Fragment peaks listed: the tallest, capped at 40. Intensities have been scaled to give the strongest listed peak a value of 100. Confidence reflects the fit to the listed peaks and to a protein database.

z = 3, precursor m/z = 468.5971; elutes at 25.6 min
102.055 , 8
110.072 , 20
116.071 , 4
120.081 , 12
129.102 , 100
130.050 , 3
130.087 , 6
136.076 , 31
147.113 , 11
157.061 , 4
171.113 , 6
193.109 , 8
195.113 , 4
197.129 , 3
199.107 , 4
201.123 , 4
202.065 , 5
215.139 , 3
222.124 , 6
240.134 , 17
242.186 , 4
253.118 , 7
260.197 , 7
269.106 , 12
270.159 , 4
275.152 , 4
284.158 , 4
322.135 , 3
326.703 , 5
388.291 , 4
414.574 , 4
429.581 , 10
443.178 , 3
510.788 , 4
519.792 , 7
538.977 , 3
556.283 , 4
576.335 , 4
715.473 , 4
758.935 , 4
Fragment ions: y2 = 253.118, b2 = 269.106, b5++ = 284.158, b9++ = 519.792, b10++ = 576.335, b3-H2O = 322.135, b5-H2O++ = 275.152, b9-H2O++ = 510.788, immonium E = 102.055, immonium H = 110.072, immonium Y = 136.076
Best hit: HMAKVLTKEIYA 90%
Chemical formula: C64H106N16O17S | Bond coverage: 4 of 11 | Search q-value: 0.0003 | Protein match: creatine kinase (C7ASM1) | Precursor neutral mass: 1402.769 Da | Residues the ladder does not order: H1-M2, A3-V5, L6-E9, Y11-A12

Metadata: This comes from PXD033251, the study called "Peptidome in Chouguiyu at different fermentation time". The biological material was derived from Siniperca chuatsi. The study profiles the peptidome of Chouguiyu, a traditional fermented mandarin fish, after 0, 4 and 8 days of fermentation, with three samples per time point. It aims to identify ACE inhibitory peptides, their precursor proteins, and the microbes whose proteases may form them. Enzyme: none (no digestion step). How were the spectra acquired? On Q Exactive HF, using HCD.